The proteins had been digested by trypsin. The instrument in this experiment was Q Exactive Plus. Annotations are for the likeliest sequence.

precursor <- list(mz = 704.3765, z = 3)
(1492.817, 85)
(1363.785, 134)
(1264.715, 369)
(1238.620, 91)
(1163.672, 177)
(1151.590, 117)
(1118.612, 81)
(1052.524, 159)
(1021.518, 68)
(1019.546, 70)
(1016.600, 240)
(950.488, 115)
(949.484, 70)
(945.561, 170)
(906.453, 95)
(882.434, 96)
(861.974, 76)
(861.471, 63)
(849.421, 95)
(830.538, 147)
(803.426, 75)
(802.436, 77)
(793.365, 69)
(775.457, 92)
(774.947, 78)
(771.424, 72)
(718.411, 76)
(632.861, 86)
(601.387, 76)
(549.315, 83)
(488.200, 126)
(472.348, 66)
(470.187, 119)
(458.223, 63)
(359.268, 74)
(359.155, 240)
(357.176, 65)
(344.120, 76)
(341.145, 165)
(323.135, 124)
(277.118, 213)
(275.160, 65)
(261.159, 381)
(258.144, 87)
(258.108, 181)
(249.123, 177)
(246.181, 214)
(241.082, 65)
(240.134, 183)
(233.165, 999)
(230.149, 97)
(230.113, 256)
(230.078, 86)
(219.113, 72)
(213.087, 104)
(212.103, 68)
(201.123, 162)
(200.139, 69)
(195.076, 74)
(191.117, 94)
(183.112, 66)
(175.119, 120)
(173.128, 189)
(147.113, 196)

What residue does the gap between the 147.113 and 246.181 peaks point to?
Here the gap is 99.068, a match for valine (V) with its residue mass of 99.068.

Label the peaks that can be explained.
  147.113 y1
  246.181 y2
  359.268 y3
  472.348 y4
  601.387 y5
  830.538 y7
  945.561 y8
  1016.600 y9
  1163.672 y10
  1264.715 y11
  632.861 y11++
  1363.785 y12
  1492.817 y13
  861.471 y15++
  261.159 b2
  802.436 y14-NH3++
  233.165 a2
  173.128 internal VT-CO
  183.112 internal VT-H2O
  191.117 internal FA-CO
  201.123 internal VT
  212.103 internal TQ-H2O
  219.113 internal FA
  230.113 internal TQ
  230.149 internal TK
  240.134 internal KE-H2O
  249.123 internal TF
  258.108 internal QE
  258.144 internal KE
  277.118 internal FE
  341.145 internal ETQ-H2O
  357.176 internal QEV
  359.155 internal ETQ
  458.223 internal TQEV
  488.200 internal ETQE
  861.974 y15++ isotope

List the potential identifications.
IFETQEVTFADTKEIIVK (prob. 0.90)

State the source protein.
Ketol-acid reductoisomerase, chloroplastic (PHATRDRAFT_30967, B7GDA6), residues 45 to 62; it is shared, with other genes numbering 1.

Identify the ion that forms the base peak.
m/z 233.165, ion a2, the first 2 residues (IF), charge 1+, minus CO.

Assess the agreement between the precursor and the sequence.
Against the calculated m/z of 704.3805, the error is -5.7 ppm.